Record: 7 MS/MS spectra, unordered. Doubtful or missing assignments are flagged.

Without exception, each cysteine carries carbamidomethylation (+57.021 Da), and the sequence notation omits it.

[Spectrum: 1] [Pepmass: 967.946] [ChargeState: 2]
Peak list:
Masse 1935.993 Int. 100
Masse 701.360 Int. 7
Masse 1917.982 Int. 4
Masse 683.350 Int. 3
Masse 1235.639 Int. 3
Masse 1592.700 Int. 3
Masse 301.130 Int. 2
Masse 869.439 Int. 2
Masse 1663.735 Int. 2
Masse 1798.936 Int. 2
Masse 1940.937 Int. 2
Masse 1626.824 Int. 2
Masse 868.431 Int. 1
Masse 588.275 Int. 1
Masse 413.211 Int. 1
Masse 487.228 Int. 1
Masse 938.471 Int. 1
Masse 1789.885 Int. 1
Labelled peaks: 1592.700 y13 | 1663.735 y14 | 413.211 y3
Shortlist: {"ATVAFCDAQSTQEIHEK": "low"}

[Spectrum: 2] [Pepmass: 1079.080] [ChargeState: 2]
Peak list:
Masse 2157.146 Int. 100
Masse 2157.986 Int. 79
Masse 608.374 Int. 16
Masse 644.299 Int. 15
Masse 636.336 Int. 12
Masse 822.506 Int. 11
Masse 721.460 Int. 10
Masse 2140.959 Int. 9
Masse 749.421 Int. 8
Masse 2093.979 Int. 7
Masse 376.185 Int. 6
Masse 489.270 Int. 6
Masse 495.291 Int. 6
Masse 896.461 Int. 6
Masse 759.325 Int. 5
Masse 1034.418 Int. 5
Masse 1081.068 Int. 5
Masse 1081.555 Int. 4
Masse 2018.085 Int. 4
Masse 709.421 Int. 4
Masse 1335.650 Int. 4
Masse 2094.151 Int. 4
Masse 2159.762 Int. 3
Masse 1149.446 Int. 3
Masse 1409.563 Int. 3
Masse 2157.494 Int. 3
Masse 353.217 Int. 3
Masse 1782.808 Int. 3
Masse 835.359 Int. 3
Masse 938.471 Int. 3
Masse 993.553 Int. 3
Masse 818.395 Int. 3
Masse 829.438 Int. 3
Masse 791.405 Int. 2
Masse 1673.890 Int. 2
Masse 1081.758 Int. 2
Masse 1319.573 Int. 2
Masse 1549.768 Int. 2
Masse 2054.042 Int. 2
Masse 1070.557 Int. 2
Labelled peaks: 2157.146 p | 608.374 b7 | 822.506 b9 | 721.460 b8 | 495.291 b6 | 1335.650 y11 | 353.217 b4 | 938.471 y8 | 791.405 y7 | 1549.768 y13 | 1070.557 p-NH3++
Shortlist: {"PVGVAAIITPWNFPSAM[Oxidation]ITR": "high"}

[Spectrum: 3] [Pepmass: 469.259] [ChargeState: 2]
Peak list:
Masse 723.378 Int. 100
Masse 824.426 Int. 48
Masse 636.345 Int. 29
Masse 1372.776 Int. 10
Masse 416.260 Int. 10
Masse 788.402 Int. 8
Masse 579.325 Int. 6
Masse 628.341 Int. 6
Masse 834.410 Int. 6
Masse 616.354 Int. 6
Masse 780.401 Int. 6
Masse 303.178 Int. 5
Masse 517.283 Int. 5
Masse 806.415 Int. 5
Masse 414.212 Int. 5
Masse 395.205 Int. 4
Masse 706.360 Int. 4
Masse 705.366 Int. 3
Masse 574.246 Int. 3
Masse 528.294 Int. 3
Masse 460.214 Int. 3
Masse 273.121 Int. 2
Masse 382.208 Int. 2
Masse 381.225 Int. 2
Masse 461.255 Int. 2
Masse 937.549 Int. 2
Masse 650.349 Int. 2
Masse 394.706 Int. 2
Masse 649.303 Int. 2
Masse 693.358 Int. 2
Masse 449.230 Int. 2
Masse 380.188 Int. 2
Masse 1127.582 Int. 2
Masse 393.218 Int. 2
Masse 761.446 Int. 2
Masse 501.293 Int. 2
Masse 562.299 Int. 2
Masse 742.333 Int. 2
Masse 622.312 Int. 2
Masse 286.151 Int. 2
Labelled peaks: 723.378 y6 | 824.426 y7 | 636.345 y5 | 416.260 y3 | 579.325 y4 | 303.178 y2 | 806.415 y7-H2O | 705.366 y6-H2O | 562.299 y4-NH3 | 286.151 y2-NH3
Shortlist: {"LTSGYLQR": "very high"}

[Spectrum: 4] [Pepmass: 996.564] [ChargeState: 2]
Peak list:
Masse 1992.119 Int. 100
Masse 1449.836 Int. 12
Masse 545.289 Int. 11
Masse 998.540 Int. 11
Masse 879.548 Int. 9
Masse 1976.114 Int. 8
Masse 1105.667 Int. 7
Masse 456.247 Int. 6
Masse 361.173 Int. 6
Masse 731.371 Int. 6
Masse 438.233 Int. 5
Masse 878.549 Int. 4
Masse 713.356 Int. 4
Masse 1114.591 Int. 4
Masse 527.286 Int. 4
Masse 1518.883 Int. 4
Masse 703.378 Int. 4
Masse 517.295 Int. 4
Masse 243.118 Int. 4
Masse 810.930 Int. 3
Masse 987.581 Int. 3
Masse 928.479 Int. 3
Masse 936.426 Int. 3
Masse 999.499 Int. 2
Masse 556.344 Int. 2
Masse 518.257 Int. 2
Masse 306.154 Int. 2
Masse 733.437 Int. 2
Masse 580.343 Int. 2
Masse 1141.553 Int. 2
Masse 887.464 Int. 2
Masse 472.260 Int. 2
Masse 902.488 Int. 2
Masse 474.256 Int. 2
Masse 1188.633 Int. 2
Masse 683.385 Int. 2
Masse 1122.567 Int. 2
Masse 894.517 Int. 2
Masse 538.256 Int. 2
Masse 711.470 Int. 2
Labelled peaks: 1992.119 p | 545.289 b6 | 1105.667 y10 | 456.247 b5-H2O | 361.173 b4 | 731.371 b7 | 878.549 y8 | 713.356 b7-H2O | 1114.591 b11 | 527.286 b6-H2O | 1518.883 y14 | 703.378 a7 | 517.295 a6 | 306.154 internal-PAH | 887.464 b9 | 474.256 b5
Shortlist: {"STATLAWGVNLPAHTVIIK": "high"}

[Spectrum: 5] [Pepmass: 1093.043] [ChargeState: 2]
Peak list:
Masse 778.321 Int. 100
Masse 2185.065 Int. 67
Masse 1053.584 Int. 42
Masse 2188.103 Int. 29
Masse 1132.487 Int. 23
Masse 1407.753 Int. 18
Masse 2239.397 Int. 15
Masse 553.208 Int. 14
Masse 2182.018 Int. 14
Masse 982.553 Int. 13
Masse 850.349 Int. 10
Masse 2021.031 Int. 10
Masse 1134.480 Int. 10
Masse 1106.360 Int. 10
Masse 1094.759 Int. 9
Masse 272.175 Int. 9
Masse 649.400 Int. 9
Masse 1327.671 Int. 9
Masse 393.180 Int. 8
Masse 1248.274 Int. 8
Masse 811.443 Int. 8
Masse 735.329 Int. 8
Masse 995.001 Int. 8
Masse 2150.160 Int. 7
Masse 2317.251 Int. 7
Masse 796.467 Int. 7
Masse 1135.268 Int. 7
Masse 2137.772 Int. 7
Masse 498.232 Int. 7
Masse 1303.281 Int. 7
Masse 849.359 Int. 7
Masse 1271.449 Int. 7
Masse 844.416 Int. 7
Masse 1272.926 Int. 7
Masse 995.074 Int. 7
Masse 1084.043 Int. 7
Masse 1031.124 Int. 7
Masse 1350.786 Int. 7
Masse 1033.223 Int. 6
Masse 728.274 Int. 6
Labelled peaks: 778.321 y6 | 2185.065 p | 1053.584 b9 | 1132.487 y9 | 1407.753 b12 | 553.208 y4 | 982.553 b8 | 649.400 b6 | 393.180 y3 | 796.467 b7 | 849.359 y7 | 1084.043 p-H2O++
Shortlist: {"SLLVVHFWAPWAPQCVQM[Oxidation]": "high"}

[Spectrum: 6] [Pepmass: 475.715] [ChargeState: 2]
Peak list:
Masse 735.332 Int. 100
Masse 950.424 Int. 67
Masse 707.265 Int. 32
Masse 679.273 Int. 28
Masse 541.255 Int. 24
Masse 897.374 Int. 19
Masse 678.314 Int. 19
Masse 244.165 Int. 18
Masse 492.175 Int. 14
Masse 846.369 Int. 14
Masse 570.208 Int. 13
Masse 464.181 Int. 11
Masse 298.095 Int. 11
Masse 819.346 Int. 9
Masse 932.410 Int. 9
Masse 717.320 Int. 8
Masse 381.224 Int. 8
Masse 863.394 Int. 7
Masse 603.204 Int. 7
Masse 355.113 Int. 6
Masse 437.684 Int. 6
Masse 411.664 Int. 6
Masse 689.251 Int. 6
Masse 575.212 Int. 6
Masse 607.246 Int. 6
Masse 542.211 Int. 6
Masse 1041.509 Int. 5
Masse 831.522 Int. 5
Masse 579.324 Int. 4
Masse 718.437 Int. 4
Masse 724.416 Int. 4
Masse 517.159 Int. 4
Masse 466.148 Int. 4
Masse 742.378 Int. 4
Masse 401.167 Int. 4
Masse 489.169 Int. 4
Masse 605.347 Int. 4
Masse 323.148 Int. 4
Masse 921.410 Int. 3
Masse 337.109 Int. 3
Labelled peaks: 735.332 y6 | 950.424 p | 707.265 b6 | 679.273 a6 | 541.255 y4 | 678.314 y5 | 244.165 y2 | 492.175 internal-GHCH | 846.369 y7-NH3 | 570.208 b5 | 298.095 internal-HC | 381.224 y3 | 863.394 y7 | 689.251 b6-H2O | 542.211 a5 | 323.148 internal-QGH
Shortlist: {"SQGHCHPK": "very high"}

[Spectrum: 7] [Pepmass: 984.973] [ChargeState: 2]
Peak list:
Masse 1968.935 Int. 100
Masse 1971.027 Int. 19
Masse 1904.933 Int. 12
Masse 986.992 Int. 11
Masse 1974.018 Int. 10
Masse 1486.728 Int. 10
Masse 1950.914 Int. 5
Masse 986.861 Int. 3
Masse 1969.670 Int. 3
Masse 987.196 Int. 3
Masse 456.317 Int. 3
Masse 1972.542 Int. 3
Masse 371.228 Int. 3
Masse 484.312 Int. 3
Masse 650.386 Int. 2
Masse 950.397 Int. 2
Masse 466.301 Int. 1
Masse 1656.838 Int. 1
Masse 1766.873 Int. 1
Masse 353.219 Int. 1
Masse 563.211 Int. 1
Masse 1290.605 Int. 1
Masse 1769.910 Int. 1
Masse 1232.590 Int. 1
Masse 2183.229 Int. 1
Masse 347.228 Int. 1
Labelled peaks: 1968.935 p | 650.386 y6 | 1766.873 y15 | 563.211 b5 | 347.228 y3
Shortlist: {"SDM[Oxidation]NVYDHELVFGVSLK": "moderate"}

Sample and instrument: The sample was taken from Mus musculus. The protease here was trypsin. The measurements were made on timsTOF Pro. Fragment peaks have been charge-reduced to 1+ wherever their charge could be determined.